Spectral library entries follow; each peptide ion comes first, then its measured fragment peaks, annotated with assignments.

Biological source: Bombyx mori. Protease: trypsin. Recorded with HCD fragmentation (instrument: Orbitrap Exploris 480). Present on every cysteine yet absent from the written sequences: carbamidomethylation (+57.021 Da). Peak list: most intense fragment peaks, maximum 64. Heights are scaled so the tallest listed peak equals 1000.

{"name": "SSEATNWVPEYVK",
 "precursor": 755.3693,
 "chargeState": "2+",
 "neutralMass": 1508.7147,
 "moz": [157.062,159.093,169.134,171.114,175.073,175.120,197.130,199.182,201.089,201.125,212.104,213.088,227.105,230.115,240.100,241.083,246.183,255.146,258.111,259.096,272.128,272.174,279.136,286.106,304.116,331.203,370.125,385.261,390.169,400.189,409.247,418.197,428.180,446.191,456.301,461.244,489.237,498.182,499.170,527.339,543.242,570.207,626.403,635.345,642.312,703.341,719.368,725.472,734.414,735.428,737.375,746.897,771.455,774.380,853.532,887.468,920.494,924.571,995.612,1002.495,1034.539,1124.649,1135.588,1253.696],
 "height": [144,154,69,109,146,204,123,126,82,132,99,92,121,101,122,201,76,94,139,98,81,223,123,250,118,152,126,81,327,74,146,69,93,76,68,86,183,78,100,199,87,104,294,1000,79,110,75,293,266,70,229,335,166,166,333,70,155,401,299,133,114,189,139,291],
 "annotation": ["b2-H2O","W immonium","","","b2","","","","","","","","","","","","y2","","","","","","","b3-H2O","b3","","","","int(PEY)","","y3","","","","","","int(VPEY)","","","","","","","y5","","y12-NH3++","","","y6","","","","","","","","y7","","","","y8","","y9",""]}
Conf.: 0.99

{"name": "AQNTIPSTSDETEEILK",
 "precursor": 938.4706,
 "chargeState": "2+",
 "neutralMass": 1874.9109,
 "moz": [175.120,183.078,188.105,198.089,200.105,201.127,216.099,243.110,249.162,268.166,272.173,277.157,311.174,314.148,326.145,329.187,354.143,371.171,376.228,380.159,381.216,382.211,387.201,397.186,415.197,465.251,482.278,483.266,488.202,500.287,502.330,510.272,511.268,518.277,528.285,617.246,643.295,732.430,847.351,861.472,880.402,882.419,910.435,958.362,976.374,1027.472,1029.483,1063.517,1071.444,1089.468,1156.514,1158.525,1202.554,1251.599,1285.563,1287.578,1330.653,1348.659,1399.601,1401.618,1500.651,1501.654,1502.661,1601.716],
 "height": [36,75,36,99,306,36,158,41,410,46,55,406,83,98,44,34,34,40,45,39,37,43,34,375,238,46,61,57,34,66,34,152,50,37,52,33,38,33,61,35,70,45,128,36,131,60,51,37,39,137,48,47,54,42,34,34,63,1000,42,48,69,74,94,40],
 "annotation": ["","b2-NH3","int(NT-CO)","int(NT-H2O)","b2","","int(NT)","int(QN)","","","","","int(NTI-H2O)","b3","","int(NTI)","","","","","","","a4","b4-H2O","b4","","","","int(PSTSD)","a5","y4","b5-H2O","","","b5","int(PSTSDE)","","y6","","y7","","b9-H2O","","","","","","y9","","","","","","y11","","","y12-H2O","y12","","","","","",""]}
Conf.: 0.99

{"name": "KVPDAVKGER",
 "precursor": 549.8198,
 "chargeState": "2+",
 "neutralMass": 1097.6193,
 "moz": [129.103,130.088,136.077,147.114,175.120,183.150,185.094,200.177,210.162,211.145,213.089,228.172,272.173,284.126,289.122,330.198,355.200,361.186,383.195,387.712,427.234,436.238,436.296,485.772,489.283,531.263,532.247,588.351,659.388,697.359,774.417,853.457,854.440,871.470,871.642,970.539],
 "height": [1000,20,16,43,83,94,28,17,44,20,67,109,39,82,24,42,32,56,44,40,32,668,12,38,91,25,37,56,201,17,122,14,31,951,12,57],
 "annotation": ["","","","","y1","","int(PD-CO)","a2","b2-H2O","b2-NH3","int(PD)","b2","","int(PDA)","","y6++","","y3","int(VPDA)","y7++","y8-H2O++","y8++","","y9++","y4","","","y5","y6","","y7","y8-H2O","y8-NH3","y8","","y9"]}
Conf.: 0.99

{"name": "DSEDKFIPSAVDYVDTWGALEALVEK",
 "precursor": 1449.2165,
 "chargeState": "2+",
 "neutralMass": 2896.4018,
 "moz": [226.120,244.131,253.095,258.146,263.140,276.158,314.100,324.131,332.112,375.226,447.139,471.200,488.313,504.286,557.219,559.351,570.270,575.235,633.310,659.352,683.363,688.408,689.371,694.310,704.289,720.362,722.304,801.488,807.391,817.376,828.492,835.388,847.389,929.538,941.446,998.049,998.553,1054.512,1115.613,1150.594,1167.613,1189.605,1216.663,1331.694,1406.749,1430.777,1431.743,1440.722,1504.715,1505.749,1575.740,1593.826,1641.840,1681.790,1708.865,1795.043,1796.015,1807.961,1995.098,1997.121,2046.041,2063.052,2176.241,2177.129],
 "height": [95,179,153,98,98,97,92,82,69,155,200,96,104,76,83,160,107,259,65,75,73,79,78,109,365,62,881,77,244,116,152,1000,90,188,78,122,173,107,97,66,115,62,168,120,72,62,91,81,79,68,78,132,66,62,100,63,98,64,120,68,83,895,103,106],
 "annotation": ["","int(DK)","","y2-H2O","int(YV)","y2","b3-H2O","","b3","y3","b4","","y4","int(DKFI)","b5-H2O","y5","","b5","","","","","","a6","b6-H2O","","b6","","a7","b7-H2O","","b7","","y9","","","","","y10","","","","y11","y12","","y13","","","","","","y14","","b15","y15","","","","","","y19-NH3","y19","",""]}
Conf.: 0.99